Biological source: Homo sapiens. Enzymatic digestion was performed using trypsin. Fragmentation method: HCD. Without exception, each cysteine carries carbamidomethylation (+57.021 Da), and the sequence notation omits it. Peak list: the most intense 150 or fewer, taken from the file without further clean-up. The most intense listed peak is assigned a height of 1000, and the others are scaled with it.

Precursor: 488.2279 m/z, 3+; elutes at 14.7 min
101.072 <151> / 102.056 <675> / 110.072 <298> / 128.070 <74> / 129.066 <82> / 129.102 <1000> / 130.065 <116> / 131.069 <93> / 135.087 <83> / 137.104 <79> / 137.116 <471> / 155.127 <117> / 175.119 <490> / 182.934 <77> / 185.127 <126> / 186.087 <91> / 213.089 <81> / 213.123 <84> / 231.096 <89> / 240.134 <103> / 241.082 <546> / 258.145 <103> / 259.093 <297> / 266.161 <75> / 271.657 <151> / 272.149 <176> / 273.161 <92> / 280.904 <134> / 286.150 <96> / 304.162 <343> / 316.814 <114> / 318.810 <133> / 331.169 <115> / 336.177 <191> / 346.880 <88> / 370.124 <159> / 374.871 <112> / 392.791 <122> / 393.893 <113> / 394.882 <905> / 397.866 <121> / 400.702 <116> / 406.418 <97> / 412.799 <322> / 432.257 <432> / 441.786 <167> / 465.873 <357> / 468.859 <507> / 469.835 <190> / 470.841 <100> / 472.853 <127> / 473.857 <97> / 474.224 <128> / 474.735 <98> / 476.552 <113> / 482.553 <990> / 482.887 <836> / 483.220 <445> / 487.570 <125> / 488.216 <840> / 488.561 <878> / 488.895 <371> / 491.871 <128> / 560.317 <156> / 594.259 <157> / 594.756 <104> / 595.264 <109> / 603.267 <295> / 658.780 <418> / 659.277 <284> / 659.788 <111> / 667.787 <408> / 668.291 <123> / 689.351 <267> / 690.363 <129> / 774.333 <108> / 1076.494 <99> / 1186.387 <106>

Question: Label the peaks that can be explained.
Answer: y1 at 175.119; y2 at 304.162; y3 at 432.257; y4 at 560.317; y5 at 689.351; y7 2+ at 474.224; y8 at 1076.494; y9 2+ at 603.267; y10 2+ at 667.787; b2 at 258.145; y2-H2O at 286.150; y4-H2O 2+ at 271.657; y4-NH3 2+ at 272.149; y5-H2O 2+ at 336.177; y6-H2O 2+ at 400.702; y9-H2O 2+ at 594.259; y10-H2O 2+ at 658.780; b2-H2O at 240.134; prec-NH3 3+ at 482.553; immonium Q at 101.072; immonium E at 102.056; prec-NH3 3+ M+1 at 482.887; prec-NH3 3+ M+2 at 483.220; y9-H2O 2+ M+1 at 594.756; y10-H2O 2+ M+1 at 659.277; y10 2+ M+1 at 668.291

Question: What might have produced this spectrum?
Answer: KEQ[Deamidated]EEEEQKER (0.99)